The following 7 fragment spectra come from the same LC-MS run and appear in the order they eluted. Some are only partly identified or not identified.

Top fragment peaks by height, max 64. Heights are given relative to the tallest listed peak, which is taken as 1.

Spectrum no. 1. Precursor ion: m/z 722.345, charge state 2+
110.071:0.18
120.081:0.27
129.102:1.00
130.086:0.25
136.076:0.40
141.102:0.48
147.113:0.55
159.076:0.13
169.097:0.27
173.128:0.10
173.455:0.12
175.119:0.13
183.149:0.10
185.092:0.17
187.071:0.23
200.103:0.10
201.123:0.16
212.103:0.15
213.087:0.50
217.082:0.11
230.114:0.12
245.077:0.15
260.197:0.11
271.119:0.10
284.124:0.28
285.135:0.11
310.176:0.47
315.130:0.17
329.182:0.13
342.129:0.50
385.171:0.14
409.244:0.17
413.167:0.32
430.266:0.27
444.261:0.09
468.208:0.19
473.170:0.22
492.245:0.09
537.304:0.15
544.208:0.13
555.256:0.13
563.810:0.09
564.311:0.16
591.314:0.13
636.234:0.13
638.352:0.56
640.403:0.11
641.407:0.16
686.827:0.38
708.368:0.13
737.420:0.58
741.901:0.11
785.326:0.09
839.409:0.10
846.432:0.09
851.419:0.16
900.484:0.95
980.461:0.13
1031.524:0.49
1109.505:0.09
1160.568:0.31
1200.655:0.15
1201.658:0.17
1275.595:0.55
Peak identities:
- 147.113: y1 +K
- 310.176: y2 +Y
- 409.244: y3 +V
- 537.304: y4 +Q
- 638.352: y5 +T
- 737.420: y6 +V
- 900.484: y7 +Y
- 1031.524: y8 +M
- 1160.568: y9 +E
- 1275.595: y10 +N[Deamidated]
- 686.827: y11 2+ +P
- 169.097: b2 +AP
- 284.124: b3 +N[Deamidated]
- 413.167: b4 +E
- 544.208: b5 +M
- 129.102: y1-H2O
- 130.086: y1-NH3
- 141.102: a2
- 385.171: a4
- 173.128: VT-CO internal
- 185.092: PN[Deamidated]-CO internal
- 201.123: VT internal
- 212.103: TQ-H2O internal
- 213.087: PN[Deamidated] internal
- 217.082: N[Deamidated]E-CO internal
- 230.114: TQ internal
- 245.077: N[Deamidated]E internal
- 329.182: VTQ internal
- 342.129: PN[Deamidated]E internal
- 473.170: PN[Deamidated]EM internal
- 492.245: YVTQ internal
- 636.234: PN[Deamidated]EMY internal
- 136.076: imm. Y
Plausible peptides:
1. APN[Deamidated]EMYVTQVYK, probability 0.99
PTMs: deamidation on N3; Molecular formula: C65H98N14O21S; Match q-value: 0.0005; Organism: Sulfurospirillum multivorans

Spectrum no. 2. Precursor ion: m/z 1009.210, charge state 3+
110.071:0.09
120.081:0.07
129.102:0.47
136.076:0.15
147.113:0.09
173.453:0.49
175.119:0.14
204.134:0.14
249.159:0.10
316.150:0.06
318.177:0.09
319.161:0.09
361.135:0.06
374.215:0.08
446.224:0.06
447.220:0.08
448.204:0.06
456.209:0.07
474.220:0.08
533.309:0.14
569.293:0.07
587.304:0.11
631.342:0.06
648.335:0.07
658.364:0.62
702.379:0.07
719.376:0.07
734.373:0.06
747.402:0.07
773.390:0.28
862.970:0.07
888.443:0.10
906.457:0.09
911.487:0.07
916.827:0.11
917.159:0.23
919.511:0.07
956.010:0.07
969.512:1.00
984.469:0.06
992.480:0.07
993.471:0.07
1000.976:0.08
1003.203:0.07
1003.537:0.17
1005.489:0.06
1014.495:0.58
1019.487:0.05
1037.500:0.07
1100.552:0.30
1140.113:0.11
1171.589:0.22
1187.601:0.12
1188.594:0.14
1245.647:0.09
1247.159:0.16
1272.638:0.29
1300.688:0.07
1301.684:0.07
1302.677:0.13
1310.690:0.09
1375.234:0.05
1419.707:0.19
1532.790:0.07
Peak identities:
- 147.113: y1 +K
- 204.134: y2 +G
- 318.177: y3 +N
- 447.220: y4 +E
- 631.342: y6 +AI
- 702.379: y7 +A
- 1187.601: y13
- 1300.688: y14 +L
- 719.376: y15 2+ +H
- 1310.690: y26 2+
- 916.827: y27 3+ +K
- 533.309: b4
- 648.335: b5 +D
- 747.402: b6 +V
- 862.970: b15 2+
- 919.511: b16 2+ +L
- 129.102: y1-H2O
- 1301.684: y26-H2O 2+
- 249.159: a2
- 1003.203: parent-NH3 3+
- 110.071: imm. H
- 136.076: imm. Y
- 917.159: y27 3+ isotope
- 1003.537: parent-NH3 3+ isotope
- 1188.594: y13 isotope
Plausible peptides:
1. YLKQDVNTLNAITLHLGNGASVAAIENGK via the M+1 peak, probability 0.90
PTMs: none; Molecular formula: C132H218N38O43; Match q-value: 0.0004; Organism: Sulfurospirillum multivorans

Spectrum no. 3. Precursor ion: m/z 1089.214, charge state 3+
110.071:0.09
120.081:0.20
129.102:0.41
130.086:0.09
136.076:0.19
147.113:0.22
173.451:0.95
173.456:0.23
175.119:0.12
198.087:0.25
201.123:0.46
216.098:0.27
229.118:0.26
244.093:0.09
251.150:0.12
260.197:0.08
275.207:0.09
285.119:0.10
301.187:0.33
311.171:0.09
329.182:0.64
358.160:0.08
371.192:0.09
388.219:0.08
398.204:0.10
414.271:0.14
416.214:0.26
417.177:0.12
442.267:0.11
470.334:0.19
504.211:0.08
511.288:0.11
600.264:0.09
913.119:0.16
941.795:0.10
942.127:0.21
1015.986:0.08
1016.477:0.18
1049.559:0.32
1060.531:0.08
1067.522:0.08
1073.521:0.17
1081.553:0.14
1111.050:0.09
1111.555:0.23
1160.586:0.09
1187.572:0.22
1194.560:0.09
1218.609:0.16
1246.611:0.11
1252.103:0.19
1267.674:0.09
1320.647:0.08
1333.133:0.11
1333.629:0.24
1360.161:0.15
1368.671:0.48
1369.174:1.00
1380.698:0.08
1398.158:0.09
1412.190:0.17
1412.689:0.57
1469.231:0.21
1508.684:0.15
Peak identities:
- 147.113: y1 +K
- 275.207: y2 +K
- 1081.553: y9
- 1218.609: y10 +H
- 1060.531: y19 2+
- 1111.050: y20 2+ +T
- 1160.586: y21 2+ +V
- 1246.611: y23 2+ +GD
- 1368.671: y25 2+ +PF
- 1412.190: y26 2+ +S
- 216.098: b3 +GSA
- 329.182: b4 +I
- 442.267: b5 +I
- 129.102: y1-H2O
- 130.086: y1-NH3
- 1360.161: y25-NH3 2+
- 198.087: b3-H2O
- 311.171: b4-H2O
- 511.288: b6-H2O
- 301.187: a4
- 414.271: a5
- 417.177: PFGD internal
- 110.071: imm. H
- 120.081: imm. F
- 1111.555: y20 2+ isotope
- 1369.174: y25 2+ isotope
- 1412.689: y26 2+ isotope
Plausible peptides:
1. GSAIISPFGDVTSDDSATVILHSFDTNEIKK via the M+1 peak, probability 0.90
PTMs: none; Molecular formula: C143H226N36O51; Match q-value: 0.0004; Organism: Sulfurospirillum multivorans

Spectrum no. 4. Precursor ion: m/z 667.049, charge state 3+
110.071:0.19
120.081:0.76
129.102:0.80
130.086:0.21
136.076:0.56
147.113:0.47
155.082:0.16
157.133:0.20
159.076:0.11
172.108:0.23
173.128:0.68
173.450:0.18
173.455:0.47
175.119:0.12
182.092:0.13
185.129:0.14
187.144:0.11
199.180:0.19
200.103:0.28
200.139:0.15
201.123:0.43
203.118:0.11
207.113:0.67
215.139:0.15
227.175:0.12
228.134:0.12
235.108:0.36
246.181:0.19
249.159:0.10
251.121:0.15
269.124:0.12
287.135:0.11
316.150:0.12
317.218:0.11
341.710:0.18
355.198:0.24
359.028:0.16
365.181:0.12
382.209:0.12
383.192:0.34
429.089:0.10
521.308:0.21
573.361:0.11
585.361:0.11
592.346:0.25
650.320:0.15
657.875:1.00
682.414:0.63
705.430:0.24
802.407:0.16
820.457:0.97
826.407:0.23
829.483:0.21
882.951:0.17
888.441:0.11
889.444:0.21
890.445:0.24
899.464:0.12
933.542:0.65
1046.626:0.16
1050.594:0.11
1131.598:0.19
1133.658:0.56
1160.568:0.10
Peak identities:
- 147.113: y1 +K
- 187.144: y3 2+ +LI
- 585.361: y5 +PD
- 682.414: y6 +P
- 341.710: y6 2+
- 829.483: y7 +F
- 129.102: y1-H2O
- 130.086: y1-NH3
- 120.081: imm. F
Plausible peptides:
1. EKVSLLGSLGGQFPPDLIK via the M+1 peak, probability 0.90
PTMs: none; Molecular formula: C92H152N22O27; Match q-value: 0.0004; Organism: Sulfurospirillum multivorans

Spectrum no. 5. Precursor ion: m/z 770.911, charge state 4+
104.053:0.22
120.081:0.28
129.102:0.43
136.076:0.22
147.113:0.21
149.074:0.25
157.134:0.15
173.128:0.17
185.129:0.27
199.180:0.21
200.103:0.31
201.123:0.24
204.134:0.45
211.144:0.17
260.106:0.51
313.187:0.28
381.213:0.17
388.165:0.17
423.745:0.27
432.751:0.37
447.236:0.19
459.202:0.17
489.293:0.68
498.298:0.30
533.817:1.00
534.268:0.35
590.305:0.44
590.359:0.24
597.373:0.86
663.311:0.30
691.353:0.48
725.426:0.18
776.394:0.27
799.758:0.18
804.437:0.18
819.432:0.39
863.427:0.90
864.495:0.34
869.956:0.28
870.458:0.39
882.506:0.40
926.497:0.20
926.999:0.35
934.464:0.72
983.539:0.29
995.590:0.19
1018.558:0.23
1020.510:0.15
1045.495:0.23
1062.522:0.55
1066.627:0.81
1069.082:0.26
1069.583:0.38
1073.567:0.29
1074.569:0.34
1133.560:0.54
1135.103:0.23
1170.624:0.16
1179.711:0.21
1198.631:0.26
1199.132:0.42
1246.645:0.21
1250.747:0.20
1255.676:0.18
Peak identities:
- 147.113: y1 +K
- 381.213: y3 +YA
- 819.432: y14 2+
- 869.956: y15 2+ +T
- 926.497: y16 2+ +I
- 1018.558: y18 2+ +AL
- 1069.082: y19 2+ +T
- 1198.631: y22 2+ +GAM
- 260.106: b2 +MQ
- 388.165: b3 +Q
- 459.202: b4 +A
- 129.102: y1-H2O
- 201.123: y2-NH3
- 104.053: imm. M
- 120.081: imm. F
- 136.076: imm. Y
- 870.458: y15 2+ isotope
- 926.999: y16 2+ isotope
- 1069.583: y19 2+ isotope
- 1199.132: y22 2+ isotope
Plausible peptides:
1. MQQALLGAMTALITPFKN[Deamidated]GKLDEVQYAK, probability 0.70

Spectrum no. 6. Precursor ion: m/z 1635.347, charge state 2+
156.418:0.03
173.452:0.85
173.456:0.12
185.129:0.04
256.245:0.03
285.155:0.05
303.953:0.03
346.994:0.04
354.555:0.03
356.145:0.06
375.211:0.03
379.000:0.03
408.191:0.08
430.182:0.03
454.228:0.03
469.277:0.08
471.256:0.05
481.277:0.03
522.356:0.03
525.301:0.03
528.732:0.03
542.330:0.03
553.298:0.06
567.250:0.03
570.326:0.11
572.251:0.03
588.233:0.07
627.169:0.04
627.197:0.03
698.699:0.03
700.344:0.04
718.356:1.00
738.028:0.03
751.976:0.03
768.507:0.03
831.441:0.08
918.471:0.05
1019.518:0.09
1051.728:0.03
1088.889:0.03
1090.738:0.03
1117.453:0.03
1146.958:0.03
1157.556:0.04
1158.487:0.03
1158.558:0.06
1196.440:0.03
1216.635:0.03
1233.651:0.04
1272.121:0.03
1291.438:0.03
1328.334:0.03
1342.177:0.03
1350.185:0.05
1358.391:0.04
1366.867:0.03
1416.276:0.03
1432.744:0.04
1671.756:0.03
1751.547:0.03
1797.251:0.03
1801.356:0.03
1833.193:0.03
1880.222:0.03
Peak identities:
- 408.191: y3 +TC[Carbamidomethyl]K
- 718.356: y6 +PNV
- 831.441: y7 +I
- 918.471: y8 +S
- 1019.518: y9 +T
- 1233.651: y11 +TL
- 1432.744: y13 +AQ
- 1350.185: y25 2+
- 185.129: b2 +AI
- 469.277: b5 +VNA
- 570.326: b6 +T
- 1157.556: b11
- 700.344: y6-H2O
- 1216.635: y11-NH3
- 553.298: b6-NH3
- 542.330: a6
- 285.155: VNA internal
- 356.145: PEE internal
- 572.251: PNVTC[Carbamidomethyl] internal
- 588.233: PEEMT internal
- 1158.558: b11 isotope
Plausible peptides:
1. AIVNATPEEMTPIALADVAQTLTSIPNVTC[Carbamidomethyl]K via the M+1 peak, probability 0.90
PTMs: carbamidomethylation on C30; Molecular formula: C141H238N36O48S2; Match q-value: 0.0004; Organism: Sulfurospirillum multivorans

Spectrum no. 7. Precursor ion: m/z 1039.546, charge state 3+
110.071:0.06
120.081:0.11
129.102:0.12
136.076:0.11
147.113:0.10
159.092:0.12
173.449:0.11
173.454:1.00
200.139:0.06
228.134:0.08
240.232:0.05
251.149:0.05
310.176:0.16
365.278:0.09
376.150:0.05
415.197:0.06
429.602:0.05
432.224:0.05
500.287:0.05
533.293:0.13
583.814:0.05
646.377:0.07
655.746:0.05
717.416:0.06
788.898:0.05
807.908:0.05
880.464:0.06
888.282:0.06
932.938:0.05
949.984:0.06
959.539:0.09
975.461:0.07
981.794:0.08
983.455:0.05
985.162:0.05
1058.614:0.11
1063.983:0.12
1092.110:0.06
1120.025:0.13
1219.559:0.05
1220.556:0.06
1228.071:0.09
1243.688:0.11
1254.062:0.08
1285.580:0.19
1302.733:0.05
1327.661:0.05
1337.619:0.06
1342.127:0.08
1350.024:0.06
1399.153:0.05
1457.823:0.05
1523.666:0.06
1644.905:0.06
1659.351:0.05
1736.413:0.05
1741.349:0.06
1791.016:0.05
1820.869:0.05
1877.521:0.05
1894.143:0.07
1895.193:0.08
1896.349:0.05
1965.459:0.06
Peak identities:
- 147.113: y1 +K
- 533.293: y5
- 646.377: y6 +L
- 717.416: y7 +A
- 959.539: y9 +EL
- 1058.614: y10 +V
- 1243.688: y12 +NA
- 1457.823: y14 +TL
- 228.134: b2 +IN
- 129.102: y1-H2O
- 200.139: a2
- 110.071: imm. H
- 136.076: imm. Y
- 159.092: imm. W
Plausible peptides:
1. INHM[Oxidation]GLINVYETAWTLNAVELALSELGK via the M+1 peak, probability 0.50
2. INHMGLINVYETAW[Oxidation]TLNAVELALSELGK via the M+1 peak, probability 0.20
3. INH[Oxidation]MGLINVYETAWTLNAVELALSELGK via the M+1 peak, probability 0.20
The doubt is over which residue is modified.
Organism: Sulfurospirillum multivorans

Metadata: Species listed for the study: Sulfurospirillum multivorans and Sulfurospirillum cavolei NBRC 109482. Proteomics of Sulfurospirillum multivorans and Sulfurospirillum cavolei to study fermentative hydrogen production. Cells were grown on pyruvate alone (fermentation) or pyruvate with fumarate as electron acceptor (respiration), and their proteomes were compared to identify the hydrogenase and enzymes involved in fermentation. Sample conditions: material: cells; extract: crude extract, short SDS gel cleanup. For digestion, trypsin was used. Precursors were fragmented using HCD; instrument: Orbitrap Fusion.